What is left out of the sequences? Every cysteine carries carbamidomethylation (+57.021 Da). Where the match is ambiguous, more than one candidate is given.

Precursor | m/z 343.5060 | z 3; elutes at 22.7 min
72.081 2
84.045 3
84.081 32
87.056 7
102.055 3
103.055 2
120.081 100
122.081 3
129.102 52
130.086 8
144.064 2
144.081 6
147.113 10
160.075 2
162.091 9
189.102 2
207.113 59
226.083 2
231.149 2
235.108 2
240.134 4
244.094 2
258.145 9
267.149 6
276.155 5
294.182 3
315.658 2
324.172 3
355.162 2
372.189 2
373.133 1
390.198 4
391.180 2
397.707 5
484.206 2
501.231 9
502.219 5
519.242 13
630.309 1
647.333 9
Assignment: SFFKQ(+0.98)NEK
Conf.: 55%
Not ruled out: SFFKQN(+0.98)EK (40%)
The doubt is over which residue is modified.
From protein: Craniofacial development protein 1 (CFDP1, Q9UEE9)
Protein positions: 191-198
Taxon: Homo sapiens
Peaks accounted for for the leading candidate:
m/z 147.113: y1
m/z 276.155: y2
m/z 390.198: y3
m/z 519.242: y4
m/z 647.333: y5
m/z 324.172: y5^2+
m/z 397.707: y6^2+
m/z 235.108: b2
m/z 129.102: y1-18
m/z 130.086: y1-17
m/z 258.145: y2-18
m/z 372.189: y3-18
m/z 501.231: y4-18
m/z 502.219: y4-17
m/z 630.309: y5-17
m/z 315.658: y5-17^2+
m/z 207.113: a2
m/z 244.094: int(Q(+0.98)N)
m/z 373.133: int(Q(+0.98)NE)
m/z 84.045: imm(E-18)
m/z 84.081: imm(K-17)
m/z 87.056: imm(N)
m/z 102.055: imm(E)
m/z 120.081: imm(F)

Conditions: The sample under study is from Homo sapiens. Sample conditions: method: trypsin digestion; ptm analysed: acetylation. Proteins were digested with trypsin. MS/MS fragmentation: HCD.